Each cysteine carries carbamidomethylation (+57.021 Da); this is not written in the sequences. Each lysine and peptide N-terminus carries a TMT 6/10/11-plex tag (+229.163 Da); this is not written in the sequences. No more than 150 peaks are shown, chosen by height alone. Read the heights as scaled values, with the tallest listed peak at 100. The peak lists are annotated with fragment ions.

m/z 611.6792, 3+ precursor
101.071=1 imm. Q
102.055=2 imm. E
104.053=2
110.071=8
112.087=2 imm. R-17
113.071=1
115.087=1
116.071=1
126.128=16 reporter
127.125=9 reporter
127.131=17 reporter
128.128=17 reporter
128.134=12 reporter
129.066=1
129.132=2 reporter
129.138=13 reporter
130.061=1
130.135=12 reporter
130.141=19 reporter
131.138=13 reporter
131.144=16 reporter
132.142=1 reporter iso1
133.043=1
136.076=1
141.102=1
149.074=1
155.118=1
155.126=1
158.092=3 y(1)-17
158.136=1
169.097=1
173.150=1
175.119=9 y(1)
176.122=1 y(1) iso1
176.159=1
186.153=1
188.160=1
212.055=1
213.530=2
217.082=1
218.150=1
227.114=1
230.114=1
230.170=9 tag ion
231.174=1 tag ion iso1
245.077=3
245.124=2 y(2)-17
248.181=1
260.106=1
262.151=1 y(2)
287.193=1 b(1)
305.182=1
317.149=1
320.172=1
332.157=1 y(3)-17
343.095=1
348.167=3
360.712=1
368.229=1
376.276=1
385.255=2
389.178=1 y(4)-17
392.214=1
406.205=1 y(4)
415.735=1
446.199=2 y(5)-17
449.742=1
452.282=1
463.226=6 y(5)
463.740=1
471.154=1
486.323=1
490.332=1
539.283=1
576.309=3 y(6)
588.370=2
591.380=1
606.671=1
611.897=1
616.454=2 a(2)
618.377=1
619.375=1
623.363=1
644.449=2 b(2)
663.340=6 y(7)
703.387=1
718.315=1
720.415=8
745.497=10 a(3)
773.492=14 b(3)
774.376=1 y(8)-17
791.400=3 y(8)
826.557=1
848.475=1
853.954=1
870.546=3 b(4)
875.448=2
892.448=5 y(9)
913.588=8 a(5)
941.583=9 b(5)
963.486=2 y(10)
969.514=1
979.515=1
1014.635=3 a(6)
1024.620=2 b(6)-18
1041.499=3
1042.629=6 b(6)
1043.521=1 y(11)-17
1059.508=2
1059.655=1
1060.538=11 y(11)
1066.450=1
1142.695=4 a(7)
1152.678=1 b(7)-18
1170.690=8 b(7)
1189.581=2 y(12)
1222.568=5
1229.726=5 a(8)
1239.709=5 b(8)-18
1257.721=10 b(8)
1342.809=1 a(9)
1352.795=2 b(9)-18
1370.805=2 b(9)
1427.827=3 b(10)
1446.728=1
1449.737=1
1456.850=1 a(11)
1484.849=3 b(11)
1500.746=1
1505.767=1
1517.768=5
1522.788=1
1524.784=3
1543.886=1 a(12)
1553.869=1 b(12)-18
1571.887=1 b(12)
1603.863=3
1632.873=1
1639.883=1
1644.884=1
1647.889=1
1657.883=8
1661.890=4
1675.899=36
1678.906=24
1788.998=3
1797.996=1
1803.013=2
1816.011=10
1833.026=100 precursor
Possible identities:
- GKEPATQSLGGSSR (prob. 0.99)
Mods: only the fixed ones | Theoretical neutral mass: 1832.0158 Da | Bond coverage: 13 of 13 | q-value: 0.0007 | Residues whose order the peaks leave open: none

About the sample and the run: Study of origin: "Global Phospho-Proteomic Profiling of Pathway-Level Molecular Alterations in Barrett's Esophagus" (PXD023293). Species of origin: Homo sapiens. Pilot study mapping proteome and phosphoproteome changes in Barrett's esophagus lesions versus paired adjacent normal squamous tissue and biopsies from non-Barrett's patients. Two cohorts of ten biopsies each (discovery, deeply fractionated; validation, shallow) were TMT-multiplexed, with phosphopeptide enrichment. The sample: material: esophageal biopsy; multiplexed: Barrett's esophagus, paired adjacent normal and non-Barrett's control biopsies. Peptides were produced with trypsin as the protease. MS instrument: Q Exactive HF-X. Processing: isotope clusters collapsed and converted to charge 1; other peaks left as measured.